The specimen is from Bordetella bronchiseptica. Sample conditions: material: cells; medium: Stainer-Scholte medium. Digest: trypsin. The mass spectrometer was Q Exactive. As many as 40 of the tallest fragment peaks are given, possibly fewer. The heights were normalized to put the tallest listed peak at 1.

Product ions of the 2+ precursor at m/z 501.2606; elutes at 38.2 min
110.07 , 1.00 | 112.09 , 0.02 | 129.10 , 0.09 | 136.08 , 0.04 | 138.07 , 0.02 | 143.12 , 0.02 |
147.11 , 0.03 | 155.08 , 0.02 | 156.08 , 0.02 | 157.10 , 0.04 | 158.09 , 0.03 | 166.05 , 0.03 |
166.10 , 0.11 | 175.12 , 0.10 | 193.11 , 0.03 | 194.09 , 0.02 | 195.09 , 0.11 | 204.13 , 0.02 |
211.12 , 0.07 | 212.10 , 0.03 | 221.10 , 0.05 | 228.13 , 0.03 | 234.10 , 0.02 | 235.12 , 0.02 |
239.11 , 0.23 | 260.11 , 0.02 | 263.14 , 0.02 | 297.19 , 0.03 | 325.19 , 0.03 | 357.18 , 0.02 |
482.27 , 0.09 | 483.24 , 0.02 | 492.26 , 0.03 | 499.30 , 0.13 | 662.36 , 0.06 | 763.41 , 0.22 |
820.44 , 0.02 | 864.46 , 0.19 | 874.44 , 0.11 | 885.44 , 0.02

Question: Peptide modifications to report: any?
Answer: Modifications to report: none.

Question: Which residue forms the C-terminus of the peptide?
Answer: R = arginine.

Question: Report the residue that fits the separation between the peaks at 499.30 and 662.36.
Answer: They sit 163.06 apart, and that matches tyrosine (Y) (residue mass 163.06).

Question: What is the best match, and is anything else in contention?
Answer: HTTYPGGIR (firm, 99%)

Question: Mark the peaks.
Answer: 175.12 is y1 | 499.30 is y5 | 662.36 is y6 | 763.41 is y7 | 864.46 is y8 | 239.11 is b2 | 158.09 is y1-NH3 | 482.27 is y5-NH3 | 221.10 is b2-H2O | 211.12 is a2 | 492.26 is prec-H2O++ | 155.08 is int(PG) | 212.10 is int(PGG) | 228.13 is int(GGI) | 325.19 is int(PGGI) | 110.07 is immonium H | 112.09 is immonium R-NH3 | 136.08 is immonium Y

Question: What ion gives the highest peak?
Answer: The ion observed at m/z 110.07 is immonium H. It represents the immonium ion of histidine.

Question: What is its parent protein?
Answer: Large ribosomal subunit protein uL13 (rplM, Q7WFC3), residues 77 to 85.

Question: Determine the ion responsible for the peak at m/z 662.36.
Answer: What appears at m/z 662.36 is y6, namely the last 6 residues (YPGGIR), charge 1+.